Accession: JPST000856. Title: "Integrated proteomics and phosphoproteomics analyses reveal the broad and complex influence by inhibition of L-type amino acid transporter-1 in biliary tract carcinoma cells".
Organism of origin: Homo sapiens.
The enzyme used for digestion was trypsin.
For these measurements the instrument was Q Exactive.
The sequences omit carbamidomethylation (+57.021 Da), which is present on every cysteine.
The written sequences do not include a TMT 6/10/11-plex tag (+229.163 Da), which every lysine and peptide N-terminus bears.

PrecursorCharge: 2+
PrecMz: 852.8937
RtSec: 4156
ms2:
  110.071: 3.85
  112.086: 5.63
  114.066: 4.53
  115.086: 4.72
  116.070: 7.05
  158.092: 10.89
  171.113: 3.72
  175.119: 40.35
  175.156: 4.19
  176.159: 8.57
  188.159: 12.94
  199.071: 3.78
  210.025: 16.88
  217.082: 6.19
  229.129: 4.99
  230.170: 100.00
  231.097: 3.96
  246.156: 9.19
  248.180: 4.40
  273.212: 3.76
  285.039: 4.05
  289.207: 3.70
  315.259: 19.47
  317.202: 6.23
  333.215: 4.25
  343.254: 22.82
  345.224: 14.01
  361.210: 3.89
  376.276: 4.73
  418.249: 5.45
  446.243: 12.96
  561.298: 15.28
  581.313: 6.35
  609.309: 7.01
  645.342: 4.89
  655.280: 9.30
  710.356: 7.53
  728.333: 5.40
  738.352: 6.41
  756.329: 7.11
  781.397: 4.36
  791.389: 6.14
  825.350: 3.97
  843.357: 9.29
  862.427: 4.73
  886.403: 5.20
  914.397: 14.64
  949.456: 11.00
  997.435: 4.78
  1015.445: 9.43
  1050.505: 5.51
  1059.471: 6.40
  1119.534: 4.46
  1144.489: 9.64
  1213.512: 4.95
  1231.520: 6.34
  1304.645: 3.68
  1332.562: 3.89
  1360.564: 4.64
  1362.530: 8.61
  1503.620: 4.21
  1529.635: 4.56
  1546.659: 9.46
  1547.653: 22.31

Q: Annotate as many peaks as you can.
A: 230.17 whole tag | 175.12 y1 | 345.22 y3 | 949.46 b6 | 158.09 y1-NH3 | 655.28 y5 | 756.33 y6 | 1231.52 b8 | 317.20 a1 | 112.09 immonium R-NH3 | 1050.51 b7 | 1213.51 y10 | 1360.56 b9

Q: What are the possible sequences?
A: DFTPVCTT(ph)ELGR
Confidence in the match: high, 90%
Could also be: DFTPVCT(ph)TELGR (very low, 5%)
The peaks do not settle the modification site.